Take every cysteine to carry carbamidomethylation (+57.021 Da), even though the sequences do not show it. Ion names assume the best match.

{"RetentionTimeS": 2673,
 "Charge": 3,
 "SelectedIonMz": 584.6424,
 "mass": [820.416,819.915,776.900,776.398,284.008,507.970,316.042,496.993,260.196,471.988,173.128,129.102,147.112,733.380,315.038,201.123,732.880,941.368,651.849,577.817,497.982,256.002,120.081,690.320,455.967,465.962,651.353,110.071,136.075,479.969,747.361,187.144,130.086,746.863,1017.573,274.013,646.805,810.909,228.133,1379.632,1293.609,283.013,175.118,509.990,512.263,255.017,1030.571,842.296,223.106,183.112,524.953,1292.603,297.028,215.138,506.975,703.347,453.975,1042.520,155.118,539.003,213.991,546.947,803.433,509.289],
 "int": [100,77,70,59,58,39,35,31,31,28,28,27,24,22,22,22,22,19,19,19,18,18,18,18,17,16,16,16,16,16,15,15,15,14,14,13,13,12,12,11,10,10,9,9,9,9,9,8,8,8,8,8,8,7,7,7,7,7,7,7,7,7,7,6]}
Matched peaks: y1 +K at 147.112; y2 +L at 260.196; y8 at 1017.573; y8^2 at 509.289; y9^2 +H at 577.817; y10^2 +F at 651.353; y11^2 +Y at 732.880; y12^2 +S at 776.398; y13^2 +S at 819.915; y13^3 at 546.947; b2 +LS at 201.123; b12^2 at 746.863; y1-H2O at 129.102; y1-NH3 at 130.086; y13-H2O^2 at 810.909; b2-H2O at 183.112; a2 at 173.128; imm(H) at 110.071; imm(F) at 120.081; imm(Y) at 136.075; y10^2 13C at 651.849; y11^2 13C at 733.380; b12^2 13C at 747.361; y12^2 13C at 776.900; y13^2 13C at 820.416
Putative IDs:
- LSSYFHFREPVELK (almost certain)
Modifications: none
Calculated monoisotopic mass: 1750.9043 Da
Precursor error: +0.6 ppm
Intensity explained: 54%
Protein match: Radial spoke head protein 9 homolog (RSPH9, Q9H1X1)
Measured neutral mass: 1750.905 Da
Order not fixed by the main ion series: F7-E12

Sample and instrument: Biological source: Homo sapiens. Enzyme: trypsin. Fragment ions were generated by HCD.